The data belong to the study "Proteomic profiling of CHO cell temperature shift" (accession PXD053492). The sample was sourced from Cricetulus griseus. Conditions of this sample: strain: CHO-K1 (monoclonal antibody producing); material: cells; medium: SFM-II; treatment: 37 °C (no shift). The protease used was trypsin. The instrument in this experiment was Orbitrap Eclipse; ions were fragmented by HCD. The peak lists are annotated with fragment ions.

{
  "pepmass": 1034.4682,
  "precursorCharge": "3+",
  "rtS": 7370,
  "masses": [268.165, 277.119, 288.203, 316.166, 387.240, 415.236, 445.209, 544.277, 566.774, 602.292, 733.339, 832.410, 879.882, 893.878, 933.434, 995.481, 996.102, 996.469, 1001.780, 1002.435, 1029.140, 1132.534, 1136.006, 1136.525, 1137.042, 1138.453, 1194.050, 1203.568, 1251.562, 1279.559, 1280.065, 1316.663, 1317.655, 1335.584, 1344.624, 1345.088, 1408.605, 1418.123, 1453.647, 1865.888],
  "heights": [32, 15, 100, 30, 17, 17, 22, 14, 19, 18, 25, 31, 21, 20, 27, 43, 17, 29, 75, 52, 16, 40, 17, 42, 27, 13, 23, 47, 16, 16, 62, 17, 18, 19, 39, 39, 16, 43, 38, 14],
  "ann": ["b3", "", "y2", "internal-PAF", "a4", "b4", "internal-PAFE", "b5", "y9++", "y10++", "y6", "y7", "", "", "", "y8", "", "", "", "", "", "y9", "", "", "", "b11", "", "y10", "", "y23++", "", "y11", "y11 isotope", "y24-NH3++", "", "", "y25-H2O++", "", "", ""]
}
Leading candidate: VPAFEGDDGFCVFESNAIAHYVSNEDLR
ID confidence: probable
Next best: none
Modified residues: none
Monoisotopic mass: 3100.3873 Da
Precursor mass error: -1.4 ppm
Matched intensity: 47%
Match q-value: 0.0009
Order taken from the database: V1-A3, G6-C11, V12-A17, S23-D26, L27-R28